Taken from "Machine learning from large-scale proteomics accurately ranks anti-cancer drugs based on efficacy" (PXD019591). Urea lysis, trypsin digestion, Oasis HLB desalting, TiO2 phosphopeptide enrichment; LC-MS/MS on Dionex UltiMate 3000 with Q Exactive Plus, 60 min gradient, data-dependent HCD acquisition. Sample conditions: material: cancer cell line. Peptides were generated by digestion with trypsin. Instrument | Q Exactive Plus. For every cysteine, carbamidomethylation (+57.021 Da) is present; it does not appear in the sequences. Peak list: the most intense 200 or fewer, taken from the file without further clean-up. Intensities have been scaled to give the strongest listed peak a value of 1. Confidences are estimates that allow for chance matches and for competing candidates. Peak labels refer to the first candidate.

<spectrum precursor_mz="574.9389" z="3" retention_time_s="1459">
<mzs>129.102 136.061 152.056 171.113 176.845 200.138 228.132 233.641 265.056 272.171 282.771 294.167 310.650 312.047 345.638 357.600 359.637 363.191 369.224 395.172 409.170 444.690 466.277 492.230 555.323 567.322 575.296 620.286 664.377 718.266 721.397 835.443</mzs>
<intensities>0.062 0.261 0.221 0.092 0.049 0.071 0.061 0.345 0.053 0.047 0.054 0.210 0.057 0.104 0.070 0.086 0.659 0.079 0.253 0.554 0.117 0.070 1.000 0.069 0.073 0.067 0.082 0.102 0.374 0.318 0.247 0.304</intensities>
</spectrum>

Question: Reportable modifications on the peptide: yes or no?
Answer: Yes, record phosphorylation on S3.

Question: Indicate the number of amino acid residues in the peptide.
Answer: The peptide is 15 residues long.

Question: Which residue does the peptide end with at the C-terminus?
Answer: Arginine (R)

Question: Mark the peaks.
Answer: 171.113: int VA; 200.138: int QV-CO; 228.132: int QV; 233.641: y4++; 272.171: y2; 294.167: b2; 310.650: b5-H3PO4++; 359.637: b5++; 363.191: b3-H3PO4; 369.224: y3; 409.170: b6++; 444.690: b7++; 466.277: y4; 492.230: b4-H3PO4; 567.322: y5; 620.286: b5-H3PO4; 664.377: y6; 718.266: b5; 721.397: y7; 835.443: y8

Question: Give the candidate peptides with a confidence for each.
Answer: RHS(+79.97)EQVANGPTPPPR
P(correct): 99%